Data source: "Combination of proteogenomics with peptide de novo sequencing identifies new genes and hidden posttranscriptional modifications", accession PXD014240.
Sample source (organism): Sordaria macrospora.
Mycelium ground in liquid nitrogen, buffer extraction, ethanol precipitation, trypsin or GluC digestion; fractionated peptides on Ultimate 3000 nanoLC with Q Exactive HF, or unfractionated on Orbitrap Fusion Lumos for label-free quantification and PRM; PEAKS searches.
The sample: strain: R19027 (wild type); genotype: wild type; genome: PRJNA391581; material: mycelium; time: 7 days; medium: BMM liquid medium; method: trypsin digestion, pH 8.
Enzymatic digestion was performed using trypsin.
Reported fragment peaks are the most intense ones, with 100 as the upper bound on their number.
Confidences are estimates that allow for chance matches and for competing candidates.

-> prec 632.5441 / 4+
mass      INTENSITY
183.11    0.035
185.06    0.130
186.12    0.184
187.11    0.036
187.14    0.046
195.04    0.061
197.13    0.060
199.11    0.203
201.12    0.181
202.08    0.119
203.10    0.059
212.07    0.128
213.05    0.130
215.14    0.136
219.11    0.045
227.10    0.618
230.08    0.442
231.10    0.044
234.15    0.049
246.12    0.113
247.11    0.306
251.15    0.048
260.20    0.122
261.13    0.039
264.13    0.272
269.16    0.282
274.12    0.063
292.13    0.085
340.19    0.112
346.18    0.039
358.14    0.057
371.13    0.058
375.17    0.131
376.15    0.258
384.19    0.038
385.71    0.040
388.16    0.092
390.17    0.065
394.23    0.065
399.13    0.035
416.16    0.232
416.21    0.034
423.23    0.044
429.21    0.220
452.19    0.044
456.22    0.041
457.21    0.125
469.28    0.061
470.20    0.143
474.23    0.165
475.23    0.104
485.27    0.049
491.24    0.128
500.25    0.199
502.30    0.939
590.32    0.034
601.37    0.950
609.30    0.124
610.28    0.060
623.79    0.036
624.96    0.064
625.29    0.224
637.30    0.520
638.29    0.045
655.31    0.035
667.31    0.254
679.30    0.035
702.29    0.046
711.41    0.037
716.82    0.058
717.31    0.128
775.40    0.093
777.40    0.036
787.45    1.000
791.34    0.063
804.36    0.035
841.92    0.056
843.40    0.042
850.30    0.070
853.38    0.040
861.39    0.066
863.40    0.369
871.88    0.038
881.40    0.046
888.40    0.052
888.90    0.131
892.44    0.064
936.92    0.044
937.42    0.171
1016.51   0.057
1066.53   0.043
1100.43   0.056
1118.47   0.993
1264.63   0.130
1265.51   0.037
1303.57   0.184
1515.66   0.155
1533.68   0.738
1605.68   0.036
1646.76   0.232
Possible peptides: {"QYTVYPEITEGKPC[Carbamidomethyl]GHGPEDHI": "99%"}
Matched intensity: 37%; Protein match: tyrosinase (SMACR_01459, A0A8S8ZTB1); Protein positions: 723-744
Annotated peaks:
* 1118.47 = y10
* 1533.68 = y14
* 637.30 = b5-H2O
* 863.40 = b7-H2O
* 269.16 = y2
* 264.13 = a2
* 376.15 = b3-NH3
* 667.31 = y6
* 1646.76 = y15
* 1303.57 = y12
* 474.23 = b4-H2O
* 1515.66 = y14-H2O
* 375.17 = b3-H2O
* 340.19 = internal PEI
* 475.23 = b4-NH3
* 292.13 = b2
* 861.39 = y8
* 390.17 = internal YPE
* 624.96 = y17³⁺
* 274.12 = b2-H2O
* 610.28 = y5
* 716.82 = y13²⁺
* 888.40 = y16²⁺
* 251.15 = y2-H2O
* 881.40 = b7
* 936.92 = y17²⁺
* 384.19 = y3
* 623.79 = y11²⁺
* 655.31 = b5
* 804.36 = y7
* 416.21 = internal TEGK